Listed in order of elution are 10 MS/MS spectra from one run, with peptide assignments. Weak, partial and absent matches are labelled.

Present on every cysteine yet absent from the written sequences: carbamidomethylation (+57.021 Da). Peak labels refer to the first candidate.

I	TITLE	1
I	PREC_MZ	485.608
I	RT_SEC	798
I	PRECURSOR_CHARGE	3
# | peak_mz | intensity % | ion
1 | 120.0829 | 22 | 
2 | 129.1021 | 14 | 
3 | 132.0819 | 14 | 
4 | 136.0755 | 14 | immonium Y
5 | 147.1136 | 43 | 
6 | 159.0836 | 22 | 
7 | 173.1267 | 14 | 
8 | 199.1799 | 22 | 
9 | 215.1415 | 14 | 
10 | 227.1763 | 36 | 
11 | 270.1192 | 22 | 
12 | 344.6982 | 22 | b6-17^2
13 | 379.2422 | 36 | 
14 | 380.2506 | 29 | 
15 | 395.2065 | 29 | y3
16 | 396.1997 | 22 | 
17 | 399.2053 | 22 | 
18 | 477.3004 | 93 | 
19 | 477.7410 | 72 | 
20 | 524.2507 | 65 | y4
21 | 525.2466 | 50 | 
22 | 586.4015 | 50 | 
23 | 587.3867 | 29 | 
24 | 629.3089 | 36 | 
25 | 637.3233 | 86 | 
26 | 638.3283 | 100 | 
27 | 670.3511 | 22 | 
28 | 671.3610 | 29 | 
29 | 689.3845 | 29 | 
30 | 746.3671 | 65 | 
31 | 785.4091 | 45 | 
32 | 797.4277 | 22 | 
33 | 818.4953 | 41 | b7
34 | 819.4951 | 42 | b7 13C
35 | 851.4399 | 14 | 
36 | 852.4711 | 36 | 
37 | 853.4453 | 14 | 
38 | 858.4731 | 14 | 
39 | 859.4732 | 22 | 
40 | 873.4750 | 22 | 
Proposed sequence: KIHPQTIIEGYR
ID confidence: 90%
Share of listed intensity explained: 15%
Backbone bonds with an ion: 3 of 11
Neutral mass: 1453.802 Da

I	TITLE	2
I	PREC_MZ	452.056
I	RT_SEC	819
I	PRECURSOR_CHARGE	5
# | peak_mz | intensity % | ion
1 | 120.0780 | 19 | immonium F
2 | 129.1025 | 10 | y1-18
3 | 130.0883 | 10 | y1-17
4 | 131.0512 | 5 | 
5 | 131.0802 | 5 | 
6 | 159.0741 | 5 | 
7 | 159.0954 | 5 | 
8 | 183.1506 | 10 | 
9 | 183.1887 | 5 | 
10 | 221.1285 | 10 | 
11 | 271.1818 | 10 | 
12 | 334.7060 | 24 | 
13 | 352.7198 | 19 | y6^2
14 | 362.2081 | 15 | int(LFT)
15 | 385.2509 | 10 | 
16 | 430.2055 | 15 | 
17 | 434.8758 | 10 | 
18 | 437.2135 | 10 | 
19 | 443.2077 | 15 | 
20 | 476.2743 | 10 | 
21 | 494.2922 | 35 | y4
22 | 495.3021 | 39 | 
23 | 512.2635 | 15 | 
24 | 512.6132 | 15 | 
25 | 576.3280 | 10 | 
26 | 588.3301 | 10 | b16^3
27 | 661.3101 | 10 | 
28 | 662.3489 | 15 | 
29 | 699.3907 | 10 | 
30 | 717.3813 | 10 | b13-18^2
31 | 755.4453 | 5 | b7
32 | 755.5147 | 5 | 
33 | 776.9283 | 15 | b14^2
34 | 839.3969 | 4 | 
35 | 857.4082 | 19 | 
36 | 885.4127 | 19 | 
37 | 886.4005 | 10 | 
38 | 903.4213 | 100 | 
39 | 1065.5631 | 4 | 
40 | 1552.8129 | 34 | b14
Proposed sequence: KRGQVVSEEQRPGTPLFTVK
ID confidence: 60%
Neutral mass: 2255.244 Da

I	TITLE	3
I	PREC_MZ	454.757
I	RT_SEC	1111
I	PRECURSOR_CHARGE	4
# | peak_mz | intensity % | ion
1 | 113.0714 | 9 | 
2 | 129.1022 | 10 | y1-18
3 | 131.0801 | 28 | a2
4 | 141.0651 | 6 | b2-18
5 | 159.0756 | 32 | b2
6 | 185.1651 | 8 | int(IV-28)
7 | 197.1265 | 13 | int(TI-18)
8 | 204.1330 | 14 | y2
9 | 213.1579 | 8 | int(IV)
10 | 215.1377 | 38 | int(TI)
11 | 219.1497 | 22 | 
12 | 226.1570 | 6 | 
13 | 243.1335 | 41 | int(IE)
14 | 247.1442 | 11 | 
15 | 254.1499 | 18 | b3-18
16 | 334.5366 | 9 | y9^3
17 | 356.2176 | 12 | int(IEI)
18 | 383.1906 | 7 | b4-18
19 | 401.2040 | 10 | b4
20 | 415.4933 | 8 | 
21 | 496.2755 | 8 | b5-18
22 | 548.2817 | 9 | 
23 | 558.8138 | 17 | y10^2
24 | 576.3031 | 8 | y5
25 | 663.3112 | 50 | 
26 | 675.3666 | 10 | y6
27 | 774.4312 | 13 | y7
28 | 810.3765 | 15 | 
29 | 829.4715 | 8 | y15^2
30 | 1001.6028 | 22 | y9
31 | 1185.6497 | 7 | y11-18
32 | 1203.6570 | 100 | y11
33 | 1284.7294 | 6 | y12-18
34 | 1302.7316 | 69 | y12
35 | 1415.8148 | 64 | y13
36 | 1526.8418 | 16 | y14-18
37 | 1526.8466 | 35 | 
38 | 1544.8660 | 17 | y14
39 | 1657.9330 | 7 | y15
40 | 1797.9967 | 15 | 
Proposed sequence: GTIEIVSDVKVVEKDGK
ID confidence: 99%
Share of listed intensity explained: 77%
Backbone bonds with an ion: 11 of 16
Neutral mass: 1814.999 Da

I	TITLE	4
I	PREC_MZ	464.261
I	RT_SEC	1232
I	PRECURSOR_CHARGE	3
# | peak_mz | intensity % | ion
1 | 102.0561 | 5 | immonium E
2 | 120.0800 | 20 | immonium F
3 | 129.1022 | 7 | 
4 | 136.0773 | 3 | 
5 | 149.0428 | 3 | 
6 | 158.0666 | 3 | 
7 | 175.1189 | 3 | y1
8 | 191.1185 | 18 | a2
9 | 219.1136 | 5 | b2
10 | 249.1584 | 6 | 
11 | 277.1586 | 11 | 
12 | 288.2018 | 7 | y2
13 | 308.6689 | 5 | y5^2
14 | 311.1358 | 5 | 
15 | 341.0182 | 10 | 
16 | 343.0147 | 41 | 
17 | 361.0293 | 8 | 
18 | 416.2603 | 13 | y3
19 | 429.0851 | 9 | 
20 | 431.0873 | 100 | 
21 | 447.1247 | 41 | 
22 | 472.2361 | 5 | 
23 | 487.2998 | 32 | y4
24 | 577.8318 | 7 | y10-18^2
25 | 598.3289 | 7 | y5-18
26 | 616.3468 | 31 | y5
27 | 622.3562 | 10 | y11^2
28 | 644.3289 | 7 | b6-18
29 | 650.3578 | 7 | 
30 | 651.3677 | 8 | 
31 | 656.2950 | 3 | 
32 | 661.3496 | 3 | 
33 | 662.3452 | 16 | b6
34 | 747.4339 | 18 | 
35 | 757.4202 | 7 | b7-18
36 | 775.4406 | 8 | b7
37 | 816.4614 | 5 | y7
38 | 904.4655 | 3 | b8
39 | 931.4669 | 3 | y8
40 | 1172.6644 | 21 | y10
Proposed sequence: FAIKDSIEAQIR
ID confidence: 99%
Share of listed intensity explained: 44%
Backbone bonds with an ion: 10 of 11
Neutral mass: 1389.761 Da

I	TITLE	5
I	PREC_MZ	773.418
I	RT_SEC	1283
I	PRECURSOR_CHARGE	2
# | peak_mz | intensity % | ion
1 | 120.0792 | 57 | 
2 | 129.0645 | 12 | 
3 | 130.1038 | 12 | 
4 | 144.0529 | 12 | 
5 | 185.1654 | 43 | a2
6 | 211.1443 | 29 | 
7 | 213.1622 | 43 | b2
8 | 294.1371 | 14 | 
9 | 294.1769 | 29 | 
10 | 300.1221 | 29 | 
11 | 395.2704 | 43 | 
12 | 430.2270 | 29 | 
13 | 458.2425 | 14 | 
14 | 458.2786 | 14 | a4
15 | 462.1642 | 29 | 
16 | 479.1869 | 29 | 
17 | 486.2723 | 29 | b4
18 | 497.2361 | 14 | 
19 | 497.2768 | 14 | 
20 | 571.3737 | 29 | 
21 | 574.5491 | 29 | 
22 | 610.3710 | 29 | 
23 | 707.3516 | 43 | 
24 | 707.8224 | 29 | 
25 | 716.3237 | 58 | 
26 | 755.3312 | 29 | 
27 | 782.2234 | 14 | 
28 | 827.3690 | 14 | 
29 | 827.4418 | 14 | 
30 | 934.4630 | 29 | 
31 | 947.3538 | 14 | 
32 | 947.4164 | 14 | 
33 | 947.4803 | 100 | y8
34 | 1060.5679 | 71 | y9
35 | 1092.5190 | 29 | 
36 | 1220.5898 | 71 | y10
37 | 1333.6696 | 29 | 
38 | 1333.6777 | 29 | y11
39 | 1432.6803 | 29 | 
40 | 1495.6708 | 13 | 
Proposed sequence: VILCIGETLDERK
ID confidence: 90%
Share of listed intensity explained: 33%
Backbone bonds with an ion: 4 of 12
Neutral mass: 1544.821 Da

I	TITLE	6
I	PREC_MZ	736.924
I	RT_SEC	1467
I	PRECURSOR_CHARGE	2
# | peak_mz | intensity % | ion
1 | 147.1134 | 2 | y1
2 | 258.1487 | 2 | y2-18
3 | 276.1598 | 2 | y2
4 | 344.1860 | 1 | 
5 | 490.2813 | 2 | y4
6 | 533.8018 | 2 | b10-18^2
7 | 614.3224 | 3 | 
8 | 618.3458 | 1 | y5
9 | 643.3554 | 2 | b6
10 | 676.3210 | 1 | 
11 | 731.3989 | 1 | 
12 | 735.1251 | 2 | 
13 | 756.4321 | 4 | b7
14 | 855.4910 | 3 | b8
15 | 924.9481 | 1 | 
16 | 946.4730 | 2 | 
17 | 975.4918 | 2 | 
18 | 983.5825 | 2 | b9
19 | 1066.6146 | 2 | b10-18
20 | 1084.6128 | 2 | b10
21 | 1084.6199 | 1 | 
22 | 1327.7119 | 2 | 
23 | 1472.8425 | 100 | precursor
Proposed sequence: RSTVAQLVQTLEK
ID confidence: 99%
Share of listed intensity explained: 88%
Backbone bonds with an ion: 7 of 12
Neutral mass: 1471.833 Da

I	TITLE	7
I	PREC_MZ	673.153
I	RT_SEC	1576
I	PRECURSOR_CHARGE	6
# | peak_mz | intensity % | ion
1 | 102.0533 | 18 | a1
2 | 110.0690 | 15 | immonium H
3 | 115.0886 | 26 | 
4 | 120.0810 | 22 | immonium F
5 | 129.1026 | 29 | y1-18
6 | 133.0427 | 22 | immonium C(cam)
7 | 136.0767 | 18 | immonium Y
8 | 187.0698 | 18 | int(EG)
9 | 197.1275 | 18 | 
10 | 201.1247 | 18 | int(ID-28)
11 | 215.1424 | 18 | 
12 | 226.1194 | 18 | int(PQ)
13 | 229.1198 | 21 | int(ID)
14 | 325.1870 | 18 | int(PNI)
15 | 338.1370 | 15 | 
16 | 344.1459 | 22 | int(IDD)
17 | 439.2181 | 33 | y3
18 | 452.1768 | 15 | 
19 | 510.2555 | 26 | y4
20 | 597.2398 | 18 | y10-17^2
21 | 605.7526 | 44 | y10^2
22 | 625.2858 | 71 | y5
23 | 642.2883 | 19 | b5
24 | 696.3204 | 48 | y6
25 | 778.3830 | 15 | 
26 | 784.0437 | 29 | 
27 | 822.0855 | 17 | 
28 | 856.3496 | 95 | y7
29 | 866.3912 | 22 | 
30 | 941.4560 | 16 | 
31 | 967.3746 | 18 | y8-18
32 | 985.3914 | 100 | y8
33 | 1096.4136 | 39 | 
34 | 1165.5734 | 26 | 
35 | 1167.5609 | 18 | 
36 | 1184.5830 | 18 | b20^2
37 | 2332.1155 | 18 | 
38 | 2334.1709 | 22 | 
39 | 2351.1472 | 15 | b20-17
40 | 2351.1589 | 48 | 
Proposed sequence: EIFDHIEGLEKPNIHHIDETLIDDPQECADAYEK
ID confidence: 90%
Share of listed intensity explained: 67%
Backbone bonds with an ion: 9 of 33
Neutral mass: 4032.874 Da

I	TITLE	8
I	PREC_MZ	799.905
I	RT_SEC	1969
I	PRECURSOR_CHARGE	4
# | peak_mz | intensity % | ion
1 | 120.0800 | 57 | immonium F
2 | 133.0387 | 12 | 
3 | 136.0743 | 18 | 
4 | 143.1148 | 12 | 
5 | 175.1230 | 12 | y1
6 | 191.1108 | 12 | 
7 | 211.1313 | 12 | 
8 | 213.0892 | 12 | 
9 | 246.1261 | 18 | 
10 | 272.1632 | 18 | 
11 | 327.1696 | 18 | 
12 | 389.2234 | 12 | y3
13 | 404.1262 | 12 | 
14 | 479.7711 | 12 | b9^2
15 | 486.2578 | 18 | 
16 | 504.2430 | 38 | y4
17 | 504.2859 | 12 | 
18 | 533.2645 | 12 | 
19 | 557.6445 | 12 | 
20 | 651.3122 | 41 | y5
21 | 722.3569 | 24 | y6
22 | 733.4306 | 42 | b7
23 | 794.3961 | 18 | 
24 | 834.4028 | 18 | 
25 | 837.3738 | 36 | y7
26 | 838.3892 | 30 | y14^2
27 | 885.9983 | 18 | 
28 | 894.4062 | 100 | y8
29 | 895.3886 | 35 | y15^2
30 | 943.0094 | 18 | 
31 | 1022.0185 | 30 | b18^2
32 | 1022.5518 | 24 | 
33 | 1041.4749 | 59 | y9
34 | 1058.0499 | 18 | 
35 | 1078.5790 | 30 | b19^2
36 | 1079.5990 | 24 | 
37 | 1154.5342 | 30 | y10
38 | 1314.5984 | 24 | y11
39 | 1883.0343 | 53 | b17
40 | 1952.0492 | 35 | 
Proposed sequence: FSGSLKLPQVPRPNM(+15.99)TICIFGDAFDVDR
ID confidence: 90%
Share of listed intensity explained: 64%
Backbone bonds with an ion: 14 of 27
Neutral mass: 3195.591 Da

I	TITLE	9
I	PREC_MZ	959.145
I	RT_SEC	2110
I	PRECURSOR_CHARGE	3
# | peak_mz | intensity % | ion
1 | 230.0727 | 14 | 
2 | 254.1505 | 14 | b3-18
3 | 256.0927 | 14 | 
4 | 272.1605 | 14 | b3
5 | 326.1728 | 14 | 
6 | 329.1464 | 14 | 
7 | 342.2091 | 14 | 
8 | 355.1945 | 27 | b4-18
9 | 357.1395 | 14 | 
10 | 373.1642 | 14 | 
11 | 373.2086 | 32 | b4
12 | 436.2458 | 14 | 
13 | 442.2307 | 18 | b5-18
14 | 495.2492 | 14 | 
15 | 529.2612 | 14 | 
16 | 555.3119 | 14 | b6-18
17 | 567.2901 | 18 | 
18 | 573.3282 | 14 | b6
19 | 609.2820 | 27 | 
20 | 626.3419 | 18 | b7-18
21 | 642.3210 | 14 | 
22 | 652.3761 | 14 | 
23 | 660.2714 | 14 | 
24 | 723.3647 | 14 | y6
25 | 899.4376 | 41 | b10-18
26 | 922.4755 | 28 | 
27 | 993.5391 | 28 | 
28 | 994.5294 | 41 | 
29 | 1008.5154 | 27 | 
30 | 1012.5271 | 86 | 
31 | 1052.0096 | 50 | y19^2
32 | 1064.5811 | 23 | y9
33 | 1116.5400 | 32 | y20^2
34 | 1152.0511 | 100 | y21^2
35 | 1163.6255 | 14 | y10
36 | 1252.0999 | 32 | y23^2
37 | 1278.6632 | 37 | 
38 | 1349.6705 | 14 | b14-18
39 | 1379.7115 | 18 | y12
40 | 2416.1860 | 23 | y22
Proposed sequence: GTITSIAESGSYTVEDTVLEVEFDGKK
ID confidence: 90%
Share of listed intensity explained: 52%
Backbone bonds with an ion: 10 of 26
Neutral mass: 2874.413 Da

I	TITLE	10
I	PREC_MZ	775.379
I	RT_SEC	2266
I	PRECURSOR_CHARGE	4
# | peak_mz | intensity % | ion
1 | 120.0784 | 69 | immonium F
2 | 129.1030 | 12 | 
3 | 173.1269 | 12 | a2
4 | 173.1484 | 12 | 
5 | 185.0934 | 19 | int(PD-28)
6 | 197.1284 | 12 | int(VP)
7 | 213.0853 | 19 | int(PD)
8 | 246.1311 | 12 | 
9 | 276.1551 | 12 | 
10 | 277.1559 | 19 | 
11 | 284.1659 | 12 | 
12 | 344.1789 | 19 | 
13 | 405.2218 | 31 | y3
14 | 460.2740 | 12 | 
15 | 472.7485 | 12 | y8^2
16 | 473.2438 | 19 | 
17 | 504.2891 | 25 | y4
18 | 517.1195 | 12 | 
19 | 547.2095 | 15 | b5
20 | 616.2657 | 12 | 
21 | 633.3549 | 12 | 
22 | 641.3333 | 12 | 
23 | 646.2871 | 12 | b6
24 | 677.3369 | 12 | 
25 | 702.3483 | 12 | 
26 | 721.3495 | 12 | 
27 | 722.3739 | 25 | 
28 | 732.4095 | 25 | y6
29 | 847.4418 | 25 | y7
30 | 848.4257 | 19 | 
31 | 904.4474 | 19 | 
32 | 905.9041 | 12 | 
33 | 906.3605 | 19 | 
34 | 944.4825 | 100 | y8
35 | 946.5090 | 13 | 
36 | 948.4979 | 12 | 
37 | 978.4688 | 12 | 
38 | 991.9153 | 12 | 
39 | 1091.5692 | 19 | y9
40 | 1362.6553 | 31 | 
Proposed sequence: VTGCEVPTPYAKELEDFAFPDVEVVMR
ID confidence: 90%
Share of listed intensity explained: 50%
Backbone bonds with an ion: 8 of 26
Neutral mass: 3097.487 Da

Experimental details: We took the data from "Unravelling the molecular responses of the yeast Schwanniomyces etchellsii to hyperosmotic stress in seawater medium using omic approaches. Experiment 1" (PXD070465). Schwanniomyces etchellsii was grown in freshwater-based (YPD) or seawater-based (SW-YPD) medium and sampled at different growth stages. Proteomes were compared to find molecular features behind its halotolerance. The sample: organism: Schwanniomyces etchellsii; strain: CECT 11406; material: yeast cells. Protease for the digest: trypsin. Acquisition was done on TripleTOF 6600+.